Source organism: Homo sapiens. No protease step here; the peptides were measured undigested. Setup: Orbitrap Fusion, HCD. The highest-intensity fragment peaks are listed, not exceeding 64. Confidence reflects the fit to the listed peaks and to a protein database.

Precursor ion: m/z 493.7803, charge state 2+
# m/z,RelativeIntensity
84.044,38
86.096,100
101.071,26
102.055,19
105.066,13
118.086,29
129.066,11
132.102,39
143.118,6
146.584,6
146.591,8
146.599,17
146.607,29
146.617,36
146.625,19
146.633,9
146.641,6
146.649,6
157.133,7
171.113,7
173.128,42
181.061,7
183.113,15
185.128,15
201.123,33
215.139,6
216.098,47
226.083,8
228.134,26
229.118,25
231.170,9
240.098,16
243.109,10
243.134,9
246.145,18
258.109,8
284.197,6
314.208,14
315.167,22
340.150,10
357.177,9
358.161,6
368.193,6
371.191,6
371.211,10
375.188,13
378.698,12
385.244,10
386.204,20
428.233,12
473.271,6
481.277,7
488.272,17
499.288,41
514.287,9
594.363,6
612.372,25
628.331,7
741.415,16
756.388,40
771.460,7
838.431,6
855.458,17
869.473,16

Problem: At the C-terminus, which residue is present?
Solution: Valine [V].

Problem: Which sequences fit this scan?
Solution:
1) SQVALLEQV	very high

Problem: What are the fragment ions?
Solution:
mz,ion
118.086,y1
246.145,y2
375.188,y3
488.272,y4
771.460,y7
216.098,b2
315.167,b3
386.204,b4
499.288,b5
612.372,b6
741.415,b7
869.473,b8
228.134,y2-H2O
229.118,y2-NH3
357.177,y3-H2O
358.161,y3-NH3
368.193,b4-H2O
481.277,b5-H2O
594.363,b6-H2O
284.197,VAL internal
371.191,LEQ internal
84.044,Imm-E-H2O
86.096,Imm-L/I
101.071,Imm-Q
102.055,Imm-E

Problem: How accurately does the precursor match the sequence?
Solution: Computed m/z 493.7795, giving +1.7 ppm error.

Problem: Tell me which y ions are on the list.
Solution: y1, y2, y3, y4 and y7.